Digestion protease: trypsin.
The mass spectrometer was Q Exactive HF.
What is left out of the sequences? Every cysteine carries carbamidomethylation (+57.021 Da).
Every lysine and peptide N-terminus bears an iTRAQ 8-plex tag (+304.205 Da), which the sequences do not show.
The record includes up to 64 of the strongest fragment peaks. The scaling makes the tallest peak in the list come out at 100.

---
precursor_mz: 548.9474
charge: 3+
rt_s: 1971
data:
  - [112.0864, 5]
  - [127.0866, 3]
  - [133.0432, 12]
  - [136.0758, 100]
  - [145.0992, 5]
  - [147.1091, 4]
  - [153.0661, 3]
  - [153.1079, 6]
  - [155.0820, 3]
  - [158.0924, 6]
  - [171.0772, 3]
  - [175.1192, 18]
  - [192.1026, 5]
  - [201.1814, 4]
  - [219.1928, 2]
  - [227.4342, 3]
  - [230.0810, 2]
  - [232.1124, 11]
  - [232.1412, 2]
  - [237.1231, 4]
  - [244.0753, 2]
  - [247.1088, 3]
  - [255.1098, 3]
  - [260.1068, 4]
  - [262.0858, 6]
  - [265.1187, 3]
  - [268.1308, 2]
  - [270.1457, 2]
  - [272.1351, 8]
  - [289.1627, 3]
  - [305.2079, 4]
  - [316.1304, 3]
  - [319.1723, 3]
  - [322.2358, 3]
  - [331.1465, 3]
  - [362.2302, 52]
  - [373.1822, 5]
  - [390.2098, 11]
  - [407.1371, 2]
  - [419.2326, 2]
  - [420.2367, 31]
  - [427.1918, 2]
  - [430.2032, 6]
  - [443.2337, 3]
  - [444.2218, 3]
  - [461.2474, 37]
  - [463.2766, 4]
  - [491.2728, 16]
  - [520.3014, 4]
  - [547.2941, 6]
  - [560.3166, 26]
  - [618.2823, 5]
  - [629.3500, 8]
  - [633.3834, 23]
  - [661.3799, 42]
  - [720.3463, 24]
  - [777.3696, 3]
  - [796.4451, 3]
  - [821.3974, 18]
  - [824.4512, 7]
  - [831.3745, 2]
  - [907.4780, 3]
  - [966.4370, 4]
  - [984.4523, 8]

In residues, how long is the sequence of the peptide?
Residue count: 12.

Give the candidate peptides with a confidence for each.
DAGIYTCVATNR
Confidence in the match: very strong, 99%

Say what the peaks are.
y1 175.1192 | y2 289.1627 | y3 390.2098 | y4 461.2474 | y5 560.3166 | y6 720.3463 | y7 821.3974 | y8 984.4523 | b1 420.2367 | b2 491.2728 | b4 661.3799 | b5 824.4512 | y1-NH3 158.0924 | y2-NH3 272.1351 | y3-NH3 373.1822 | y4-H2O 443.2337 | y4-NH3 444.2218 | y8-H2O 966.4370 | b6-H2O 907.4780 | a2 463.2766 | a3 520.3014 | a4 633.3834 | int CV-CO 232.1124 | int YT-CO 237.1231 | int TC-H2O 244.0753 | int YT-H2O 247.1088 | int CV 260.1068 | int TC 262.0858 | int YT 265.1187 | int CVA 331.1465 | imm(R-NH3) 112.0864 | imm(C(cam)) 133.0432 | imm(Y) 136.0758

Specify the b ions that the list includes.
b1, b2, b4 and b5.

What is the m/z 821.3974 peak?
Assignment for m/z 821.3974: y7, i.e. the last 7 residues (TCVATNR), charge 1+.

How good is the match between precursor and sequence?
Referenced to the computed m/z of 548.9487, the error is -2.5 ppm.

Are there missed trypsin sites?
None present.